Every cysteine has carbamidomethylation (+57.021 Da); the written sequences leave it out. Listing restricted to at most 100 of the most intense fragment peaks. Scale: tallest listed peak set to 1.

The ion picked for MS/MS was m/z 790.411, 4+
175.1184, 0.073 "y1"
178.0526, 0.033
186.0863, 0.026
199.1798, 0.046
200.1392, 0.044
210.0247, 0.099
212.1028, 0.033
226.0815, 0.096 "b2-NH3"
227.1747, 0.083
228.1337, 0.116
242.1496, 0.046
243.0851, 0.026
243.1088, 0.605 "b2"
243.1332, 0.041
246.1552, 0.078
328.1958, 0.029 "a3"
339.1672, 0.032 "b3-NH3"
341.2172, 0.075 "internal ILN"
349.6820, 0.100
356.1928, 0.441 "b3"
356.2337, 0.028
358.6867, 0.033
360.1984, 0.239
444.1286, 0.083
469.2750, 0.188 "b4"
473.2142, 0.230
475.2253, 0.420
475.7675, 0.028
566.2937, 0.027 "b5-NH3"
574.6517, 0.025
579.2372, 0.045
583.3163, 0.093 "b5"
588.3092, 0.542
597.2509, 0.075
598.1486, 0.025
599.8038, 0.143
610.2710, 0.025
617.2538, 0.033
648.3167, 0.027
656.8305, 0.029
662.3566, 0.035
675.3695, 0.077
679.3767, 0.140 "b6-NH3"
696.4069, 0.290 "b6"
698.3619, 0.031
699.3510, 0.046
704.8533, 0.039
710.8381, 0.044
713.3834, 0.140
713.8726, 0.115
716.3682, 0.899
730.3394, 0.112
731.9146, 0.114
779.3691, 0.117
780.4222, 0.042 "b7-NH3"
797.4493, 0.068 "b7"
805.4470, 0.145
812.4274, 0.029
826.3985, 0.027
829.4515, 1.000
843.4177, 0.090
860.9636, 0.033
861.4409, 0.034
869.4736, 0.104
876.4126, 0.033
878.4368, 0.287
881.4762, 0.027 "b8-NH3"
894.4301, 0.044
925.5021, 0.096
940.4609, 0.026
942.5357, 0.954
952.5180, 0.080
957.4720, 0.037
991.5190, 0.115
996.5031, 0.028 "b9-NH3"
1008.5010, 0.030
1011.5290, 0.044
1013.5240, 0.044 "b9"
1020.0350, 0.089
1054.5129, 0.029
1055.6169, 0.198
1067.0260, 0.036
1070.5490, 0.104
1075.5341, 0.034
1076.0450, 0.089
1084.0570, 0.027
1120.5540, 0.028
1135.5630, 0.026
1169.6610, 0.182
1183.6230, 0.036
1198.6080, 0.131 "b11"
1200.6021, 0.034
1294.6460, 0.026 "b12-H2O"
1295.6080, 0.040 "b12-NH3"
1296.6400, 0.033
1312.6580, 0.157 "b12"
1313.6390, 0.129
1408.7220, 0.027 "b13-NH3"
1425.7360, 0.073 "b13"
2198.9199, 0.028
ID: NQILNLTTDNANILLQIDN[Deamidated]ARLAADDFR with an M+2 precursor, 55% / NQILNLTTDNANILLQ[Deamidated]IDNARLAADDFR with an M+2 precursor, 20% / NQILNLTTDNANILLQIDNARLAADDFR with an M+3 precursor, 10% / NQILNLTTDNAN[Deamidated]ILLQIDNARLAADDFR with an M+2 precursor, 5%
Source protein: Keratin, type I cytoskeletal 10 (KRT10, P13645)
Precursor neutral mass: 3157.615 Da (M+2 peak)

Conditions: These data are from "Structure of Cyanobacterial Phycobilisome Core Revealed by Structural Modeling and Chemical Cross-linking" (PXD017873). The sample comes from Synechocystis sp. PCC 6803 substr. GT-S. Phycobilisome core was cross-linked with BS3-H12/D12 (10-, 50- or 100-fold excess), quenched with Tris, desalted and acetone precipitated. It was reduced with TCEP, alkylated with iodoacetamide and digested with Lys-C and trypsin, then analysed by LC-MS/MS on a Q Exactive HF. The sample: treatment: BS3 chemical cross-linking. Digest: trypsin. The measurements were made on Q Exactive HF.